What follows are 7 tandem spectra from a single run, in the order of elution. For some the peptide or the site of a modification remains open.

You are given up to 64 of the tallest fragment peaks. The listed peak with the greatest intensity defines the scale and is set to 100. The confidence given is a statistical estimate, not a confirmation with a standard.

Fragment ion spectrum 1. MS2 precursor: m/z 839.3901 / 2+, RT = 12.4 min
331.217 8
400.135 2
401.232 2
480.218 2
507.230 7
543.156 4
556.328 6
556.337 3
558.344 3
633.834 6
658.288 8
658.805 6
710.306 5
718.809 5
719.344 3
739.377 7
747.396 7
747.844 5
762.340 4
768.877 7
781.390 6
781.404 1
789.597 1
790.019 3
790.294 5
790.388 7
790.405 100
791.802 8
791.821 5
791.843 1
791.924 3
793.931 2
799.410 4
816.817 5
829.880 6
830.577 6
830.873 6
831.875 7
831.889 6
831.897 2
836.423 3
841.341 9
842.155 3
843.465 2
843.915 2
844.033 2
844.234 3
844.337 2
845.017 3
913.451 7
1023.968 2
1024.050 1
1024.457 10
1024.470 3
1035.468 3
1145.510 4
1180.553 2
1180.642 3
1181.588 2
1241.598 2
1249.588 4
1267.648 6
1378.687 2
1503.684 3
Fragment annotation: 331.217 (y2+), 480.218 (b5-H2O+), 556.328 (y4+), 719.344 (y5-H2O+), 790.405 (prec-H3PO4++), 830.873 (prec-NH3++), 836.423 (y6+), 1024.470 (b10-H3PO4+), 1180.553 (y9+), 1249.588 (b12-H3PO4+), 1267.648 (y11-H3PO4+), 1503.684 (b13+)
Peptide: SPQANEQSVT(ph)PQRR, probability 55% / another sequence or form, probability 45%

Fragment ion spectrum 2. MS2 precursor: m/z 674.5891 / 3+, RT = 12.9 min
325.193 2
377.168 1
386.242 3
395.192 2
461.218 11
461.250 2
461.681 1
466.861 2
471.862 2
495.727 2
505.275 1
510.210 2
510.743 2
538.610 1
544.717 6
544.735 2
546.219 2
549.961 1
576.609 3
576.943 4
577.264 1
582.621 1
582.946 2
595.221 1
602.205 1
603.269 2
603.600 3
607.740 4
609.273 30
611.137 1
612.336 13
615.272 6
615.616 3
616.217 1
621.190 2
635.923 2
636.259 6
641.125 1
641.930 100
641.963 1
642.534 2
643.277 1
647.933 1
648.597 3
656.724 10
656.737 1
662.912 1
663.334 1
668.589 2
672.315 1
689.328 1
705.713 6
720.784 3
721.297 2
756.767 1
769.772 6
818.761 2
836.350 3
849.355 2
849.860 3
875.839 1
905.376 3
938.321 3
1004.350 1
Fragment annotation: 325.193 (b3-H3PO4+), 386.242 (y4+), 395.192 (internal PEPA), 461.218 (b8-H3PO4++), 510.210 (b8++), 544.717 (b9-H3PO4++), 595.221 (y11++), 612.336 (y6+), 641.930 (prec-H3PO4+++), 656.724 (b11-H3PO4++), 668.589 (prec-H2O+++), 705.713 (b11++), 769.772 (b13-H3PO4++), 818.761 (b13++), 836.350 (y8+), 905.376 (y9-H3PO4+), 938.321 (b16++)
Peptide: RVS(ph)S(ph)SRSVS(ph)GS(ph)PEPAAK, probability 25% / RVS(ph)SSRS(ph)VS(ph)GS(ph)PEPAAK, probability 20% / RVS(ph)SS(ph)RSVS(ph)GS(ph)PEPAAK, probability 15% / RVSS(ph)SRS(ph)VS(ph)GS(ph)PEPAAK, probability 10% / another sequence or form, probability 30%
These differ only in where the modification sits.

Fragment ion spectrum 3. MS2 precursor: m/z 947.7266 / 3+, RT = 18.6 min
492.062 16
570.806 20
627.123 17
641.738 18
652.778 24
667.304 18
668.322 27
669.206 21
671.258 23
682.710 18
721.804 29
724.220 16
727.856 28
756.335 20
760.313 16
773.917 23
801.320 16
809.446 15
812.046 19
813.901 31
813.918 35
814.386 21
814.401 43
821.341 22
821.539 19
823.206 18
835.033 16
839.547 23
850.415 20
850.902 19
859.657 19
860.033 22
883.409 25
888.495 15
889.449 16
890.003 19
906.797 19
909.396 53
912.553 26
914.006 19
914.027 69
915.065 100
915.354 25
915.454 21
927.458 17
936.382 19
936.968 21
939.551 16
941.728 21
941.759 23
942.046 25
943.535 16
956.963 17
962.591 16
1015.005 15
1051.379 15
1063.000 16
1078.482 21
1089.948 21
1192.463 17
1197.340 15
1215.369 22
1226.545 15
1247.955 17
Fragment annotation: 570.806 (y10-H3PO4++), 668.322 (y11++), 813.901 (y14++), 814.401 (y14++ isotope), 915.065 (prec-H3PO4+++), 941.728 (prec-H2O+++), 942.046 (prec-NH3+++), 956.963 (y17++), 1063.000 (y19++), 1089.948 (b20++), 1215.369 (b11+)
Peptide: S(ph)HSGTS(ph)PDNTAPPPPPPRPQPS(ph)HSR, probability 25% / S(ph)HSGTS(ph)PDNTAPPPPPPRPQPSHS(ph)R, probability 20% / S(ph)HS(ph)GTSPDNTAPPPPPPRPQPS(ph)HSR, probability 5% / another sequence or form, probability 50%
These differ only in where the modification sits.

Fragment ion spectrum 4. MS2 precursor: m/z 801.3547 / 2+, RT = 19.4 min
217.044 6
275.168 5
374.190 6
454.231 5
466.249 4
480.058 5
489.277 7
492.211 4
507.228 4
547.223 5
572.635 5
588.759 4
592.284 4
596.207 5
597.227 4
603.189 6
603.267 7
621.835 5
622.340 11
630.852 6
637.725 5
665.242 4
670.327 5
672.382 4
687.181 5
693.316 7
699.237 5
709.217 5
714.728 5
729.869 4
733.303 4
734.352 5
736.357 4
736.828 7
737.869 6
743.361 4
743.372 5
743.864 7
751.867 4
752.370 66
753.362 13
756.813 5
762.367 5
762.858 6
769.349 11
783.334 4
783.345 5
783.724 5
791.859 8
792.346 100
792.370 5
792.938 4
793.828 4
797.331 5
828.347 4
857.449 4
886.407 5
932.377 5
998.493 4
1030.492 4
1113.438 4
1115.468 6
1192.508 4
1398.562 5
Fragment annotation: 275.168 (y3+), 603.267 (b5+), 693.316 (y12++), 736.828 (y13++), 752.370 (prec-H3PO4++), 769.349 (y7+), 792.346 (prec-H2O++), 1030.492 (y10-H3PO4+), 1113.438 (b9+), 1398.562 (b12+)
Peptide: ESKEEETS(ph)IDVAGK, probability 55% / ESKEEET(ph)SIDVAGK, probability 5% / another sequence or form, probability 40%
These differ only in where the modification sits.

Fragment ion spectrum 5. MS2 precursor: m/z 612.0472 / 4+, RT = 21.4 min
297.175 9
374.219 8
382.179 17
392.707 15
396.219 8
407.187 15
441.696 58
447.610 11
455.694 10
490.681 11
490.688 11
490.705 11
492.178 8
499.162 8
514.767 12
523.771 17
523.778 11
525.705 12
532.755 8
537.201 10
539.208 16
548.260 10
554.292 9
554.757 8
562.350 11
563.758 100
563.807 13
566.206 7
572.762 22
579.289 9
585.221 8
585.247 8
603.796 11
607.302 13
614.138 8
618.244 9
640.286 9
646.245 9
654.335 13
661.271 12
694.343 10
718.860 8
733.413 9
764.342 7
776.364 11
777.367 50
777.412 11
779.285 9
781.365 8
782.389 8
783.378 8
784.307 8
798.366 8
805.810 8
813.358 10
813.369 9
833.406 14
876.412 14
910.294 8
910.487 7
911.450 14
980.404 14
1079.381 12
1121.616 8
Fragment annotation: 382.179 (y8-H2O++), 607.302 (y6+), 654.335 (b12++), 694.343 (y7+), 718.860 (b13++), 764.342 (y8-NH3+), 776.364 (b14++), 781.365 (y8+), 783.378 (y15++), 876.412 (b16++)
Peptide: PKDEPAELKPDSEDLSSQSSASK, probability 75% / another sequence or form, probability 25%

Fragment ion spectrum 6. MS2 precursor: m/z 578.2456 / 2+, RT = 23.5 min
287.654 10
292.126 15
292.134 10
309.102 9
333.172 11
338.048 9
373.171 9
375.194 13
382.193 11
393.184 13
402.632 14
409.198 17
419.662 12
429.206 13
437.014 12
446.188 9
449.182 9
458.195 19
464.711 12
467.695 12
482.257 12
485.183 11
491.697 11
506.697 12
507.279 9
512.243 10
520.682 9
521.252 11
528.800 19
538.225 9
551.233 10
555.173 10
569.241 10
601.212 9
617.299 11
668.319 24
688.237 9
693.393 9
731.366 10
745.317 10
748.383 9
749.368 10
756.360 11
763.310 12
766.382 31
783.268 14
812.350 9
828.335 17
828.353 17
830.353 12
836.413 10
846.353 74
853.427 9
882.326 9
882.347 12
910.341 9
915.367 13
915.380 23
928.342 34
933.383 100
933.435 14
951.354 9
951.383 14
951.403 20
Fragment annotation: 292.126 (y2+), 333.172 (b7-H3PO4++), 373.171 (internal PSTS), 393.184 (y3+), 467.695 (b9-NH3++), 569.241 (prec-H2O++), 745.317 (b7-H2O+), 763.310 (b7+), 766.382 (b8-H3PO4+), 830.353 (y8-H3PO4+), 846.353 (b8-H2O+), 853.427 (b9-H3PO4+), 910.341 (y8-H2O+), 928.342 (y8+), 933.383 (b9-H2O+), 951.403 (b9+)
Peptide: ARPSS(ph)PSTSW, probability 40% / ARPS(ph)SPSTSW, probability 5% / another sequence or form, probability 55%
These differ only in where the modification sits.

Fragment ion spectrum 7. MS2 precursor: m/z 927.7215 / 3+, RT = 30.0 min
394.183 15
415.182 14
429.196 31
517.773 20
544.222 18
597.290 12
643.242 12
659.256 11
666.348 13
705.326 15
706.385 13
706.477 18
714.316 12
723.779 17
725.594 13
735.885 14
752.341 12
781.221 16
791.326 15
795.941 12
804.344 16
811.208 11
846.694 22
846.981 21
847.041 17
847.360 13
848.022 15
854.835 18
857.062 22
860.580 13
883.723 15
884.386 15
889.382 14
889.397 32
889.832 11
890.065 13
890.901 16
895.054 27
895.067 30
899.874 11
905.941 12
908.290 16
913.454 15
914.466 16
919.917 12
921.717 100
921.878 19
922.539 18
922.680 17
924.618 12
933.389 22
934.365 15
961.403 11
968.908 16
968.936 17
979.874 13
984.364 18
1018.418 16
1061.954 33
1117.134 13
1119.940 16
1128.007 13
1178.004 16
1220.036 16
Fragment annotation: 415.182 (internal DALD), 429.196 (b4+), 517.773 (y9++), 544.222 (b5+), 659.256 (b6+), 705.326 (y12++), 895.054 (prec-H3PO4+++), 919.917 (y17-H3PO4++), 921.717 (prec-H2O+++), 968.908 (y17++), 1018.418 (y18++), 1061.954 (y19++), 1128.007 (y21-H3PO4++), 1220.036 (y23-H3PO4++)
Peptide: EDALDDSVS(ph)SSSVHAS(ph)PLASS(ph)PVRK, probability 15% / EDALDDSVSSSS(ph)VHAS(ph)PLASS(ph)PVRK, probability 15% / EDALDDSVSS(ph)SSVHAS(ph)PLASS(ph)PVRK, probability 10% / EDALDDSVSSS(ph)SVHAS(ph)PLASS(ph)PVRK, probability 10% / another sequence or form, probability 50%
These differ only in where the modification sits.

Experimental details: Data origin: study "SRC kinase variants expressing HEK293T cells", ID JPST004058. This one is from Homo sapiens. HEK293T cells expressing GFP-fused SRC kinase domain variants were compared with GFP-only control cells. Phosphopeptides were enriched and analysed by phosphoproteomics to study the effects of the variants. Sample conditions: strain: HEK293T; material: cell lysate; extract: TiO2 phosphopeptide enrichment. The peptides result from digestion with trypsin.